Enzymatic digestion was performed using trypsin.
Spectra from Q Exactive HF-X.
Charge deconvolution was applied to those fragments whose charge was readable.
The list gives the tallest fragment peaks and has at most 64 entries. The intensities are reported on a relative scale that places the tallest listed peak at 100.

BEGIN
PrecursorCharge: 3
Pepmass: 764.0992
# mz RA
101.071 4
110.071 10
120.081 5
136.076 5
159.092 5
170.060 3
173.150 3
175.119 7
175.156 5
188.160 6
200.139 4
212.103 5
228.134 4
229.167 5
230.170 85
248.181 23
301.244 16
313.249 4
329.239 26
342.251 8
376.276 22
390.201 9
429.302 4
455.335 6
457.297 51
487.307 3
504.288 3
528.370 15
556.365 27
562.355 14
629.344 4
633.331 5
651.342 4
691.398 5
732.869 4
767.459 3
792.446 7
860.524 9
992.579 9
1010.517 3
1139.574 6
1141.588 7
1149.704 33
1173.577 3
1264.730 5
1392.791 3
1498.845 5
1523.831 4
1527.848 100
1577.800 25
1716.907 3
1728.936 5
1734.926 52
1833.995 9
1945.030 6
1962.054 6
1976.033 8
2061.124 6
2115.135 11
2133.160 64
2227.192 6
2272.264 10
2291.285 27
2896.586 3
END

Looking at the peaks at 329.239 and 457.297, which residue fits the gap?
Observed difference: 128.058. Matching residue: glutamine (Q). Residue mass: 128.059.

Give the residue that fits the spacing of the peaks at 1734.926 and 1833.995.
The spacing of 99.069 matches valine (V), whose residue mass is 99.068.

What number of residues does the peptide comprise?
Length: 13 residues.

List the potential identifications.
* [TMT6plex]-VQVPNMQDK[TMT6plex]TEWK[TMT6plex], 99%

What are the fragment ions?
  376.28 y1
  562.36 y2
  691.40 y3
  792.45 y4
  1149.70 y5
  1264.73 y6
  1392.79 y7
  1523.83 y8
  1734.93 y10
  1834.00 y11
  1962.05 y12
  329.24 b1
  457.30 b2
  556.37 b3
  767.46 b5
  1141.59 b8
  1498.85 b9
  1728.94 b11
  1716.91 y10-H2O
  1945.03 y12-NH3
  301.24 a1
  429.30 a2
  528.37 a3
  101.07 imm(Q)
  159.09 imm(W)
  230.17 intact tag

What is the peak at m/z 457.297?
m/z 457.297 = b2; the first 2 residues (VQ), charge 1+.

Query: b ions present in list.
b1, b2, b3, b5, b8, b9 and b11.